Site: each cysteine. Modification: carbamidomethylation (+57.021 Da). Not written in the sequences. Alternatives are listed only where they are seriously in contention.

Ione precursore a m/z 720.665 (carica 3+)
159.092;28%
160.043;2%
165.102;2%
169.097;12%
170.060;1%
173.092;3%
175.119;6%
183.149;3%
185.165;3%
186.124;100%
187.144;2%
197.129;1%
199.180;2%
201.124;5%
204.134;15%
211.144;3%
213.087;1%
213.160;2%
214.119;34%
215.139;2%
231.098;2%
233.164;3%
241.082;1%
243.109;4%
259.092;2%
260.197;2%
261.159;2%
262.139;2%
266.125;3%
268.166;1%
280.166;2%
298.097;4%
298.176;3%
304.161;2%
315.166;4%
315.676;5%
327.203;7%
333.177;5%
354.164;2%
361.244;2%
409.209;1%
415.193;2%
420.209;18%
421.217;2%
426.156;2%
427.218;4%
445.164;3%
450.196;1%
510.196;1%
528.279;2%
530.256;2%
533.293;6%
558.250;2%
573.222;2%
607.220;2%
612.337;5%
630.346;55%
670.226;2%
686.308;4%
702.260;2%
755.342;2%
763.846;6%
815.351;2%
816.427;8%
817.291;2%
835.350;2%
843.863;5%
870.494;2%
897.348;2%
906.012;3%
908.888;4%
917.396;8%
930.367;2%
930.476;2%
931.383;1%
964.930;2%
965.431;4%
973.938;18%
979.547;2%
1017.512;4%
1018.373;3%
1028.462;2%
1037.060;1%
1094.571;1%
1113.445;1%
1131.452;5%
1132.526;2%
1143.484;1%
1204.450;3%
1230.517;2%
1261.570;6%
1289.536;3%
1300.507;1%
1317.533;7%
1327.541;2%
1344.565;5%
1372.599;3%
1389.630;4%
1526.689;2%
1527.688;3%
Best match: NVIFCHQEDSNWPLSEGK
Confidence: secure, 99%
Next best: -
Elemental formula: C94H138N26O31S; Theoretical neutral mass: 2158.9742 Da; Explained intensity: 78%; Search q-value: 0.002; Protein's organism: Homo sapiens; Neutral mass: 2158.973 Da; Order not shown by the fragments: N1-V2, G17-K18
What each peak is: {"W immonium": 159.092, "internal-PL-CO": 183.149, "internal-VI-CO": 185.165, "a2": 186.124, "internal-LS": 201.124, "y2": 204.134, "internal-PL": 211.144, "internal-VI": 213.160, "b2": 214.119, "internal-IF-CO": 233.164, "internal-IF": 261.159, "internal-HQ": 266.125, "internal-PLS-H2O": 280.166, "internal-CH": 298.097, "internal-PLS": 298.176, "y3-H2O": 315.166, "y6++": 315.676, "b3": 327.203, "y3": 333.177, "y4": 420.209, "internal-CHQ": 426.156, "internal-PLSE": 427.218, "internal-FCH": 445.164, "internal-HQED": 510.196, "y5": 533.293, "y10-NH3++": 558.250, "internal-FCHQ": 573.222, "y6-H2O": 612.337, "y6": 630.346, "y12-H2O++": 686.308, "y13++": 763.846, "y7": 816.427, "y14-NH3++": 835.350, "y14++": 843.863, "y15-NH3++": 908.888, "y15++": 917.396, "y8": 930.476, "y16-H2O++": 964.930, "y16-NH3++": 965.431, "y16++": 973.938, "b8": 1028.462, "y10": 1132.526, "b9": 1143.484, "b10": 1230.517, "y11": 1261.570, "b11-NH3": 1327.541, "b11": 1344.565, "y12-NH3": 1372.599, "y12": 1389.630, "y13": 1526.689, "y13 M+1": 1527.688}

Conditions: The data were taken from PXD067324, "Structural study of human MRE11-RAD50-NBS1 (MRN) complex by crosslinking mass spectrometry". This sample is of Homo sapiens origin. Sample conditions: material: purified recombinant MRN complex with ATM and DNA; strain: Expi293F (expression host); treatment: BS3 crosslinking with 80 bp dsDNA, ATP and ATM; extract: in-gel trypsin digest. Digestion was done with trypsin. Data were collected on Orbitrap Exploris 480. Where isotope peaks gave a fragment's charge, it was converted to its singly charged m/z.